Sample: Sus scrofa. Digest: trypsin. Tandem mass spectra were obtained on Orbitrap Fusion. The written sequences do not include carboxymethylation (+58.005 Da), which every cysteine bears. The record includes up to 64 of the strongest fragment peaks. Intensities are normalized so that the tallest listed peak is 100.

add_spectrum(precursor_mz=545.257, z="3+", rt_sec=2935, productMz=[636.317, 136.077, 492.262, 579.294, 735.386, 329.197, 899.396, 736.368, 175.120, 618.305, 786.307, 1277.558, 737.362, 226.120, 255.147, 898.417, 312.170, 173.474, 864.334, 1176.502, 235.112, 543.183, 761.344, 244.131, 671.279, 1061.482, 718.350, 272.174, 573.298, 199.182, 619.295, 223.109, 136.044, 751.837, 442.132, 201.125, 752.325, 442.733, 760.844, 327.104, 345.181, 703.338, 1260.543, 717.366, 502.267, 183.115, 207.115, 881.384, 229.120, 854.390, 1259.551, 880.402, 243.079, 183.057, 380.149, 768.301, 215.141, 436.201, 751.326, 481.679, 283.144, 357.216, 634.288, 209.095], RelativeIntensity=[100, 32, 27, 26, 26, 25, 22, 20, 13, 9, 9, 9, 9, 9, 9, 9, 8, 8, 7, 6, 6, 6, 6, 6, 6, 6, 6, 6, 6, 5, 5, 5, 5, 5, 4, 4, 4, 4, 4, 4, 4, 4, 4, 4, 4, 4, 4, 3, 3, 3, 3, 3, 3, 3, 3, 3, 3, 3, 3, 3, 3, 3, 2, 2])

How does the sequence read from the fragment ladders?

The precursor has m/z 545.257 and charge 3+, which gives a neutral mass of 1632.749 Da.

The y series is read from the C-terminus and starts from water plus a proton (19.018):
y1 175.120: +156.102 = R
y2 272.174: +97.054 = P
y3 329.197: +57.023 = G
y4 492.262: +163.065 = Y
y5 579.294: +87.032 = S
y6 636.317: +57.023 = G
y7 735.386: +99.069 = V
y8 898.417: +163.031 = M(+31.99)
y9 1061.482: +163.065 = Y
y10 1176.502: +115.020 = D
y11 1277.558: +101.056 = T
MH+ exceeds the last y ion by 356.20, corresponding to a gap, left open

b ions: N-terminus first, starting mass one proton (1.007):
b2 229.120: +228.113 = a gap, perhaps D + L/I, or E + V, or M + P
b3 357.216: +128.096 = K
b5 573.298: +216.082 = a gap, perhaps D + T, or E + S
b 899.396: +326.098 = a gap, left open

So far the sequence reads [228.113 Da]KTDYM[+31.9898]VGSYGPR, with masses in place of the unread parts.

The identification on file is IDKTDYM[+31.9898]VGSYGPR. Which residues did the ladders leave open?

228.113 = ID (calculated 228.111)
The peptide's calculated mass is 1632.745 Da.

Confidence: 90%
Explained peaks:
- 175.120: y1
- 272.174: y2
- 329.197: y3
- 492.262: y4
- 579.294: y5
- 636.317: y6
- 735.386: y7
- 898.417: y8
- 1061.482: y9
- 1176.502: y10
- 1277.558: y11
- 703.338: y12^2+
- 760.844: y13^2+
- 229.120: b2
- 357.216: b3
- 573.298: b5
- 899.396: b7
- 255.147: y2-17
- 312.170: y3-17
- 618.305: y6-18
- 619.295: y6-17
- 880.402: y8-18
- 1259.551: y11-18
- 1260.543: y11-17
- 751.837: y13-18^2+
- 752.325: y13-17^2+
- 718.350: b6-18
- 881.384: b7-18
- 201.125: a2
- 244.131: int DK
- 327.104: int YM[+31.9898]
- 345.181: int DKT
- 380.149: int TDY
- 442.132: int DYM[+31.9898]
- 543.183: int TDYM[+31.9898]
- 136.077: Y immonium
- 761.344: y13^2+ isotope